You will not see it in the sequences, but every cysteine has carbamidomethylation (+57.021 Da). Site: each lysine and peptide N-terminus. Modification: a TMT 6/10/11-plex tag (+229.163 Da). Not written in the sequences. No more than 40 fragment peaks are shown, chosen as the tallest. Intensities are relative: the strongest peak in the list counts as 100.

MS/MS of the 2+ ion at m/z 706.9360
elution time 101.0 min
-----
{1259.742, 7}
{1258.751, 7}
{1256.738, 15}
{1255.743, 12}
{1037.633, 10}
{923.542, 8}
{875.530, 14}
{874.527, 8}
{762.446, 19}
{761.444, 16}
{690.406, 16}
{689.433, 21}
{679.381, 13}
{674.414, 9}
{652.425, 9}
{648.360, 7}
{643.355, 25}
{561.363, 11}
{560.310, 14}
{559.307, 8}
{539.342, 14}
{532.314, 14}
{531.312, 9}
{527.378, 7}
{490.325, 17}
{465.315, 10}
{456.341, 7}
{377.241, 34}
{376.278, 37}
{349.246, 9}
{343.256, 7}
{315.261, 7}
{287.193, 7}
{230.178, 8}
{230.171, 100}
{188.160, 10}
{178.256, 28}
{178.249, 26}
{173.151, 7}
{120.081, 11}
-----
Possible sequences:
  FLAEAIYK, 99%
Precursor error: +6.6 ppm
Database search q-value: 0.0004
Source protein: DNA polymerase beta domain protein region (Dhaf_2315, B8FTB2)
Position in protein: 28-35
Protein's organism: Desulfitobacterium hafniense
Observed mass: 1411.857 Da
Labelled peaks: Imm-F (120.081), intact tag (230.171), a_1 (349.246), y_1 (376.278), b_1 (377.241), b_2 (490.325), y_2 (539.342), b_3 (561.363), y_3 (652.425), b_4 (690.406), b_5 (761.444), b_6 (874.527), y_6 (923.542)

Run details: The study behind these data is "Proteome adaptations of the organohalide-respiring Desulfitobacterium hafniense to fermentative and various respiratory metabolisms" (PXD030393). Sample from Desulfitobacterium hafniense DCB-2. Sample conditions: strain: DCB-2; material: cells; extract: OFF-Gel peptide fraction; fraction: 07. Protease used: trypsin. Fragmentation: HCD; instrument: Orbitrap Fusion Lumos.